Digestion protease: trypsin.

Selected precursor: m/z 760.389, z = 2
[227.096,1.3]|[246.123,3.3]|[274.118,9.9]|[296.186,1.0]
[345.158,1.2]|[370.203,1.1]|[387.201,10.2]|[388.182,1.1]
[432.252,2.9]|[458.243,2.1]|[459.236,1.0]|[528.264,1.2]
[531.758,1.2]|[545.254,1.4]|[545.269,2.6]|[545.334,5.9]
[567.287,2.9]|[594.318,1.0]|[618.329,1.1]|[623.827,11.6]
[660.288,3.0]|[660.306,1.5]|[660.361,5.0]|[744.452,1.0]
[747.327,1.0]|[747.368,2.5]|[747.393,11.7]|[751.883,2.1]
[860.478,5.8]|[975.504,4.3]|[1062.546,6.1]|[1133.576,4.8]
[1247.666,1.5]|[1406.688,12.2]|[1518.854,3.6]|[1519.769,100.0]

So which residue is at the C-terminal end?
R = arginine.

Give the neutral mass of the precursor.
That works out to 1518.763 Da: (m/z − 1.00728) × 2.

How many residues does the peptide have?
Peptide length = 13 residues.

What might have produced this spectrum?
LC(cam)LASDISDLKER (almost certain, 99%)

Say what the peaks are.
- 246.123: a2
- 274.118: b2
- 345.158: C(cam)LA internal
- 387.201: b3
- 432.252: y3
- 458.243: b4
- 545.269: b5
- 545.334: y4
- 567.287: y10^2+
- 623.827: y11^2+
- 660.306: b6
- 660.361: y5
- 747.393: y6
- 751.883: precursor-NH3^2+
- 860.478: y7
- 975.504: y8
- 1062.546: y9
- 1133.576: y10
- 1406.688: y12
- 1519.769: precursor